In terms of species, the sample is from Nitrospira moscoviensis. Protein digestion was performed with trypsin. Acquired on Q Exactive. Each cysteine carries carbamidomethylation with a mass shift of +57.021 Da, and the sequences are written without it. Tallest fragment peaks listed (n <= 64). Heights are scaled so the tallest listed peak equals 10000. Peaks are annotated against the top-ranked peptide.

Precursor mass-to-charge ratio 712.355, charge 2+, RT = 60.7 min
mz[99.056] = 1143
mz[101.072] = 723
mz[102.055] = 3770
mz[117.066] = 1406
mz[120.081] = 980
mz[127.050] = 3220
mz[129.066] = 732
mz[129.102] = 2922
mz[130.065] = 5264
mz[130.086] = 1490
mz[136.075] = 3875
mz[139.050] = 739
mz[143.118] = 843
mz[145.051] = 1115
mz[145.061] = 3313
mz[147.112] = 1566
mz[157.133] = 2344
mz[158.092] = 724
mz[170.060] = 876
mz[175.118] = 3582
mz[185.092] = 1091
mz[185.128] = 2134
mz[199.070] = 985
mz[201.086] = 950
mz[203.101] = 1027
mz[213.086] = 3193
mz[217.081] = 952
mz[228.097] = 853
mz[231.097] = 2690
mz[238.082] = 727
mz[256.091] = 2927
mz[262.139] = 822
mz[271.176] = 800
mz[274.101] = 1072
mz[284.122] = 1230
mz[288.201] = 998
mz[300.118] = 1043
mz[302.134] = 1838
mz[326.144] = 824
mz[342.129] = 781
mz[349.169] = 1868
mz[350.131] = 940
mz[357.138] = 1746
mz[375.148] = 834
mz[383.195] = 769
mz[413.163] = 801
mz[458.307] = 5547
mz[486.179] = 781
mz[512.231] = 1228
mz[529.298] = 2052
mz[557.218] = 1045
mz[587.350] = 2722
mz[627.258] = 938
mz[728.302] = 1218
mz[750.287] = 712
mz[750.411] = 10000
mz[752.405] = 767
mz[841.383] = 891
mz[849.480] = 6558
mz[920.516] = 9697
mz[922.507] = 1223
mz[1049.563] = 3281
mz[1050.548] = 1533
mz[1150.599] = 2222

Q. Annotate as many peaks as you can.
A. 175.118: y1; 288.201: y2; 458.307: y4; 587.350: y5; 750.411: y6; 849.480: y7; 920.516: y8; 1049.563: y9; 1150.599: y10; 145.061: b2; 274.101: b3; 375.148: b4; 158.092: y1-NH3; 271.176: y2-NH3; 127.050: b2-H2O; 256.091: b3-H2O; 357.138: b4-H2O; 486.179: b5-H2O; 557.218: b6-H2O; 117.066: a2; 199.070: internal SE-H2O; 201.086: internal EA; 203.101: internal ET-CO; 213.086: internal ET-H2O; 217.081: internal SE; 231.097: internal ET; 284.122: internal TEA-H2O; 302.134: internal TEA; 350.131: internal YEG; 102.055: immonium E; 136.075: immonium Y

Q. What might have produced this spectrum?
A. GSETEAVYEGILR - 99%

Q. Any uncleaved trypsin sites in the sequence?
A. No.